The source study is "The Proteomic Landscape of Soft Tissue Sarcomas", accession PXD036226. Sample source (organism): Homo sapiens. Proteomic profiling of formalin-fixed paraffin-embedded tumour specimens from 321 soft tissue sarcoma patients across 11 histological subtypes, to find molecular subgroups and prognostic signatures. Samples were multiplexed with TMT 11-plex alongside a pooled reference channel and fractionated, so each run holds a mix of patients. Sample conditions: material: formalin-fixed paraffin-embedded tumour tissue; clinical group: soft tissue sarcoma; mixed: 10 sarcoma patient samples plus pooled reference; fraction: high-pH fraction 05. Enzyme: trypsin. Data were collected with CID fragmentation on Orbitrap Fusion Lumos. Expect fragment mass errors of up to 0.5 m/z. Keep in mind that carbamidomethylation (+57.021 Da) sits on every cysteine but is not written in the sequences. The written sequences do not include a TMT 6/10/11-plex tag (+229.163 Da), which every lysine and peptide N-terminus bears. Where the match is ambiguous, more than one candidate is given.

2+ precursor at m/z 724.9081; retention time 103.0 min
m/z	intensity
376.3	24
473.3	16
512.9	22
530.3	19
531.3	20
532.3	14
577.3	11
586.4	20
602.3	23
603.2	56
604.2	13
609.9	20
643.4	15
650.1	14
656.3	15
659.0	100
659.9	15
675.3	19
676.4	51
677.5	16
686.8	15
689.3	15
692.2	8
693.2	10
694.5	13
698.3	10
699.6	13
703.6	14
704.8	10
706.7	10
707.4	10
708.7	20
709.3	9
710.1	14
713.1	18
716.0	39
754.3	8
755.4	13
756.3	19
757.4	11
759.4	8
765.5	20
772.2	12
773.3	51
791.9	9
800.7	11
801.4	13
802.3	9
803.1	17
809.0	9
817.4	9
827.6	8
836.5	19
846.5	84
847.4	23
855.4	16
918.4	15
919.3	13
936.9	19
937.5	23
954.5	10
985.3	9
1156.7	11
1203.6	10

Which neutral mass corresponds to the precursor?
Applying (m/z − 1.00728) × 2 yields 1447.802 Da.

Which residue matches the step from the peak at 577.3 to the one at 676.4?
The difference is 99.1, which corresponds to valine (V), residue mass 99.1.

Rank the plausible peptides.
FSLVGIGGQDLN
Probability correct: 99%
Could also be: none found

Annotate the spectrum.
846.5	b6
603.2	y6
773.3	y8
676.4	b4
716.0	parent-H2O^2
847.4	b6 M+1
756.3	y8-NH3
677.5	b4 M+1
855.4	y9-NH3
604.2	y6 M+1
757.4	y8-NH3 M+1
577.3	b3
1203.6	b10
698.3	y7-H2O

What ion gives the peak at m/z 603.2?
Identity of m/z 603.2: y6 - the last 6 residues (GGQDLN), charge 1+.

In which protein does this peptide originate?
Plastin-2 (LCP1, P13796), residues 473 to 484 (other genes whose proteins hold it: 1).

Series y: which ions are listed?
y6 and y8.

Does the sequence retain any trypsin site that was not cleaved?
There are none.